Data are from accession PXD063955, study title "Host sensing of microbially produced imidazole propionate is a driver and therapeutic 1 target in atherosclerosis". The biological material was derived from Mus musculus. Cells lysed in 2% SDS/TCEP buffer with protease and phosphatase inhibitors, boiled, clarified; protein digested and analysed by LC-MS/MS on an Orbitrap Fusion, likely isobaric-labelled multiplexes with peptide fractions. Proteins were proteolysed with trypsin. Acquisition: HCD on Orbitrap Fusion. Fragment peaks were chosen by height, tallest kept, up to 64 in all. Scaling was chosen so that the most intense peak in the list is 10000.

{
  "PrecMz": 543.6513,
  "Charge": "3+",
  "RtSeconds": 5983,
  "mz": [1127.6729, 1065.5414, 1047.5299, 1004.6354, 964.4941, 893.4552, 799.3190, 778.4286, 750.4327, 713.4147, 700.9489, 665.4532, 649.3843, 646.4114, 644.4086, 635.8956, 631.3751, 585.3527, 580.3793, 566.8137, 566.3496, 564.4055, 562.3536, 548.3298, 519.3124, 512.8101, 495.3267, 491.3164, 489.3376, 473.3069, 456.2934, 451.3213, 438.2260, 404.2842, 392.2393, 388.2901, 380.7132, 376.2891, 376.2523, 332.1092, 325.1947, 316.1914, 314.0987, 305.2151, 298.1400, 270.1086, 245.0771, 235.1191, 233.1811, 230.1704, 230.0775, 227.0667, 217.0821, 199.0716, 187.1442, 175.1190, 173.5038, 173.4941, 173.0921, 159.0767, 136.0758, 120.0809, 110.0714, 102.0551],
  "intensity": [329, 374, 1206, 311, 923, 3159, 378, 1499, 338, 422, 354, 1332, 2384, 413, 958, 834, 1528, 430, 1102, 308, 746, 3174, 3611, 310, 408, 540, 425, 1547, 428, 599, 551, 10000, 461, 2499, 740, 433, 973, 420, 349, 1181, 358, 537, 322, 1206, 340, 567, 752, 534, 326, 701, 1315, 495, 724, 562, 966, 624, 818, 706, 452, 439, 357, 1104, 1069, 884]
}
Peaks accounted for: Imm-E at 102.06, SA internal at 159.08, AT internal at 173.09, SE-18 internal at 199.07, SE internal at 217.08, ED-18 internal at 227.07, ED internal at 245.08, intact tag at 305.22, SED-18 internal at 314.10, SED internal at 332.11, a1 at 376.29, b1 at 404.28, y1 at 451.32, b2-18 at 473.31, b2 at 491.32, b3 at 562.35, y2 at 564.41, b4-18 at 631.38, b4 at 649.38, y3 at 665.45, a5 at 750.43, b5 at 778.43, b6 at 893.46, b7 at 964.49, b8-18 at 1047.53, b8 at 1065.54
Suggested sequence: (+304.21)-VSASEDATIK(+304.21)
Conf.: high
PTMs: a TMTpro tag on the N-terminus and a TMTpro tag on K10 | Monoisotopic mass: 1627.9278 Da | Backbone bonds with an ion: 9 of 9 | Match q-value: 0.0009 | Source protein: Platelet-activating factor acetylhydrolase IB subunit beta (Pafah1b1, P63005) | Precursor neutral mass: 1627.932 Da | Termini: one end was not made by the enzyme | Order not shown by the fragments: none